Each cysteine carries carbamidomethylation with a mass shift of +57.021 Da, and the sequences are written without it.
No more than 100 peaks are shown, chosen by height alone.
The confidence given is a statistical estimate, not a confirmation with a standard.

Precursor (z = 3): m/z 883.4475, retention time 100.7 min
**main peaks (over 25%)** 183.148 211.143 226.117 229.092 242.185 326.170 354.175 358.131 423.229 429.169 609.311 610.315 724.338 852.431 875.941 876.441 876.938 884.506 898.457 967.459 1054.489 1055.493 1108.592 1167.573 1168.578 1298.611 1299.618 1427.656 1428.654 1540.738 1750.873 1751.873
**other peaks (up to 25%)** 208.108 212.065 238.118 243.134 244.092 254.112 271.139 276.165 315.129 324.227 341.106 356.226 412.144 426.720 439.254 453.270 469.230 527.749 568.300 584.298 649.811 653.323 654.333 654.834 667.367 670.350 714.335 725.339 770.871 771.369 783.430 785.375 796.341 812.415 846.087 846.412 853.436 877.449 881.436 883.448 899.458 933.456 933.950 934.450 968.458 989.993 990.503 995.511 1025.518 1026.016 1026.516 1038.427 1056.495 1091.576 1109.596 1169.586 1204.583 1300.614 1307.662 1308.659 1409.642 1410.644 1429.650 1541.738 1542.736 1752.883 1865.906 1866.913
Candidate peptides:
* IKNNEAIDPLIEMLSDKDWFTR (99%)
Modified residues: none
Formula: C118H186N30O37S
Precursor error: -4.1 ppm
Explained intensity: 82%
Protein: HEAT repeat domain-containing protein (NITMOv2_1179, A0A0K2G9J4)
Protein positions: 200-221
Organism: Nitrospira moscoviensis
Ion assignments:
276.165 y2
423.229 y3
609.311 y4
724.338 y5
852.431 y6
426.720 y6^2+
967.459 y7
1054.489 y8
527.749 y8^2+
1167.573 y9
1298.611 y10
649.811 y10^2+
1427.656 y11
714.335 y11^2+
1540.738 y12
770.871 y12^2+
1750.873 y14
875.941 y14^2+
1865.906 y15
933.456 y15^2+
989.993 y16^2+
1025.518 y17^2+
242.185 b2
356.226 b3
670.350 b6
783.430 b7
898.457 b8
995.511 b9
1108.592 b10
1409.642 y11-H2O
653.323 b6-NH3
881.436 b8-NH3
1091.576 b10-NH3
883.448 p^3+
183.148 internal PL-CO
211.143 internal PL
229.092 internal NN
243.134 internal IE
244.092 internal NE
315.129 internal NEA
324.227 internal PLI
326.170 internal IDP
358.131 internal NNE
429.169 internal NNEA
439.254 internal IDPL
453.270 internal PLIE
610.315 y4 isotope
725.339 y5 isotope
771.369 y12^2+ isotope
853.436 y6 isotope
876.441 y14^2+ isotope
876.938 y14^2+ 2nd isotope
899.458 b8 isotope
933.950 y15^2+ isotope
934.450 y15^2+ 2nd isotope
968.458 y7 isotope
990.503 y16^2+ isotope
1026.016 y17^2+ isotope
1026.516 y17^2+ 2nd isotope
1055.493 y8 isotope
1056.495 y8 2nd isotope
1109.596 b10 isotope
1168.578 y9 isotope
1169.586 y9 2nd isotope
1299.618 y10 isotope
1300.614 y10 2nd isotope
1410.644 y11-H2O isotope
1428.654 y11 isotope
1429.650 y11 2nd isotope
1541.738 y12 isotope
1542.736 y12 2nd isotope
1751.873 y14 isotope
1752.883 y14 2nd isotope
1866.913 y15 isotope

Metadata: The sample was taken from Nitrospira moscoviensis. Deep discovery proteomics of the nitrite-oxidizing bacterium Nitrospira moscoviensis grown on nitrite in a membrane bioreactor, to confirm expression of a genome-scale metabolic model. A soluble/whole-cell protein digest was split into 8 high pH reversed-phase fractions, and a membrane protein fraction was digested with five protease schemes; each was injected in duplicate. Sample conditions: run type: fraction series; strain: M-1; genome: NZ_CP011801.1; material: cells; medium: NOB mineral salts medium with nitrite; setting: membrane bioreactor, steady state; extract: soluble protein fraction, high pH reversed-phase fractionated; fraction: high pH fraction 6. Proteolysis was carried out with trypsin. Data acquired on Q Exactive.